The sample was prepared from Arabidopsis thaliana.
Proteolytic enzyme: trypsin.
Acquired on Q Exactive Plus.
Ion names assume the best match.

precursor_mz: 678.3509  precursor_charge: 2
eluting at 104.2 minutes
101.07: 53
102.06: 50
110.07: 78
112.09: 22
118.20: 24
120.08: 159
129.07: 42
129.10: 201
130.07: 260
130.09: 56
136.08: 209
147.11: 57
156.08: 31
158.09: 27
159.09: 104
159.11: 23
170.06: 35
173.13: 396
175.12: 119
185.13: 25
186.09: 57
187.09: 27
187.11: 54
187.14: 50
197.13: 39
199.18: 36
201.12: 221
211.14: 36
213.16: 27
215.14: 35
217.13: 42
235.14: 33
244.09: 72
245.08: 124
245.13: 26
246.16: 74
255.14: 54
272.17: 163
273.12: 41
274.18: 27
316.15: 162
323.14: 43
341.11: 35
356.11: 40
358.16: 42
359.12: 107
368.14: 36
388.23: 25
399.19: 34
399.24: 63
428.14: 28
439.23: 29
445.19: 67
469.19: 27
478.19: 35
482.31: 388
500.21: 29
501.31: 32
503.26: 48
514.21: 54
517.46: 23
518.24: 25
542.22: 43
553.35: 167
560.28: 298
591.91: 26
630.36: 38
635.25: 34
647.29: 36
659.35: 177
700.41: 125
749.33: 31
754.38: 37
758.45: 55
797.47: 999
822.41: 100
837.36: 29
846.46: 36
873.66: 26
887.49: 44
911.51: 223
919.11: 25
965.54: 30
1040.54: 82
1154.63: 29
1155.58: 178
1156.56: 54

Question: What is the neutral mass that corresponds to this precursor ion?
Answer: 1354.687 Da [(m/z − 1.00728) × 2].

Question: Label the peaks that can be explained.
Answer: 175.12 y1 +R | 272.17 y2 +P | 482.31 y4 +PI | 553.35 y5 +A | 700.41 y6 +F | 797.47 y7 +P | 399.24 y7^2 | 911.51 y8 +N | 1040.54 y9 +E | 1155.58 y10 +D | 201.12 b2 +SL | 316.15 b3 +D | 445.19 b4 +E | 158.09 y1-NH3 | 255.14 y2-NH3 | 173.13 a2 | 211.14 int(PI) | 217.13 int(PF-CO) | 244.09 int(EN) | 245.08 int(DE) | 245.13 int(PF) | 341.11 int(DEN-H2O) | 358.16 int(LDE) | 359.12 int(DEN) | 102.06 immonium E | 112.09 immonium R-NH3 | 120.08 immonium F

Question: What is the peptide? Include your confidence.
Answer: SLDENPFAPIPR (0.99)

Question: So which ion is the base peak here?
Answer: Ion y7 is the peak at m/z 797.47: the last 7 residues (PFAPIPR), charge 1+.

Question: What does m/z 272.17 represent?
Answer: The peak at m/z 272.17 is assigned to y2, which represents the last 2 residues (PR), charge 1+.

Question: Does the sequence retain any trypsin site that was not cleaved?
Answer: None present.